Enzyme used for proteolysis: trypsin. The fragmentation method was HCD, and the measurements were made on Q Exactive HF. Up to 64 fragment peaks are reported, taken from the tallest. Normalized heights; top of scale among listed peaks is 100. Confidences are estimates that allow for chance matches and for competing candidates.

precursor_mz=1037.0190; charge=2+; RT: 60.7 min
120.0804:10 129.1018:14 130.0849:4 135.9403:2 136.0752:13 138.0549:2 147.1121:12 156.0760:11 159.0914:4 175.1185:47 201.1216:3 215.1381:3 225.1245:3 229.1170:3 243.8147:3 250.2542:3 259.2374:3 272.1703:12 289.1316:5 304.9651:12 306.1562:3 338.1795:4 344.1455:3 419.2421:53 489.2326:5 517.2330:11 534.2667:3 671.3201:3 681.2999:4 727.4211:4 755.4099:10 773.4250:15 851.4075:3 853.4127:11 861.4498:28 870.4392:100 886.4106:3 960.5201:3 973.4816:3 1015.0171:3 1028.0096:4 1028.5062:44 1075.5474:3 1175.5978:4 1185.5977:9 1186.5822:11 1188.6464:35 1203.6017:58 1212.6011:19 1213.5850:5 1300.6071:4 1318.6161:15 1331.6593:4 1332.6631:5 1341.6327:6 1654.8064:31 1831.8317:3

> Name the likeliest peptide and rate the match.
* RLQQTQN[Deamidated]QVDEVVDIMR - 0.99

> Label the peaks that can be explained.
{"175.1185": "y1 +R", "306.1562": "y2 +M", "419.2421": "y3 +I", "534.2667": "y4 +D", "861.4498": "y7 +EVV", "1075.5474": "y9 +VD", "1203.6017": "y10 +Q", "1318.6161": "y11 +N[Deamidated]", "755.4099": "b6", "870.4392": "b7 +N[Deamidated]", "1212.6011": "b10 +QVD", "1341.6327": "b11 +E", "671.3201": "b11^2+", "1654.8064": "b14 +VVD", "289.1316": "y2-17", "1185.5977": "y10-18", "1186.5822": "y10-17", "1300.6071": "y11-18", "853.4127": "b7-17", "727.4211": "a6", "1028.0096": "parent-18^2+", "1028.5062": "parent-17^2+", "201.1216": "internal EV-28", "229.1170": "internal EV", "344.1455": "internal VDE"}

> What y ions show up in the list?
y1, y2, y3, y4, y7, y9, y10 and y11.

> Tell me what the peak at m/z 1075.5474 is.
The peak at m/z 1075.5474 belongs to y9, i.e. the last 9 residues (VDEVVDIMR), charge 1+.

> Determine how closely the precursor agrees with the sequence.
-4.1 ppm, based on a calculated m/z of 1037.0233.

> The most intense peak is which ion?
The peak at m/z 870.4392 comes from b7, that is, the first 7 residues (RLQQTQN), charge 1+.